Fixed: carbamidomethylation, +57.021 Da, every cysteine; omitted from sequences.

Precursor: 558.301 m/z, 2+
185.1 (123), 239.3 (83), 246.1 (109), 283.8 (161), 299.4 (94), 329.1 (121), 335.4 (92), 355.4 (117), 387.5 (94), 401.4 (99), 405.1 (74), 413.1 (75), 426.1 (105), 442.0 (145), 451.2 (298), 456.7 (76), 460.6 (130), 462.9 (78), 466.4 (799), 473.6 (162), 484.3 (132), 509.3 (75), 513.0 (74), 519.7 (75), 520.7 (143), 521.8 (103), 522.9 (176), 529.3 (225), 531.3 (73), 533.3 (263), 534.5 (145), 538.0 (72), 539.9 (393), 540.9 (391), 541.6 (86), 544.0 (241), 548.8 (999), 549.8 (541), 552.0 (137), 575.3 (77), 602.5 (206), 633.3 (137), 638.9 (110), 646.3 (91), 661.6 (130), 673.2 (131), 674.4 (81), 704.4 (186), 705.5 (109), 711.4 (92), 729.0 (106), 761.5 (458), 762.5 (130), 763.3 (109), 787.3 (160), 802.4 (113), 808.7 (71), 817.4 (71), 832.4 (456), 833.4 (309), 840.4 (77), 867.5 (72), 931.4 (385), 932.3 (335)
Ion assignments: b2 185.1 | b4 355.4 | y3 405.1 | y8++ 466.4 | y9++ 522.9 | y4 533.3 | prec-H2O++ 548.8 | y5 646.3 | b7 711.4 | y6 761.5 | y6 13C 762.5 | y7 832.4 | y7 13C 833.4 | b8 840.4 | y8 931.4
First choice: ALVADIQEEK
Estimated probability: 0.99
Modified residues: none
Chemical formula: C48H82N12O18
Monoisotopic mass: 1114.5870 Da
Matched intensity: 39%
Bond coverage: 8 of 9
Source protein: MBD domain-containing protein (KP509_14G023800, A0A8T2T6B2)
Species: Ceratopteris richardii
Measured neutral mass: 1114.587 Da

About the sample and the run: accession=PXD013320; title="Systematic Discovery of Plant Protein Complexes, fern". The sample is from Ceratopteris richardii. The sample: run type: fraction series; material: frond extract; extract: native extract, size exclusion chromatography. The peptides come from proteins digested with trypsin. Run on Orbitrap Fusion. Fragment m/z values are accurate only to about 0.5.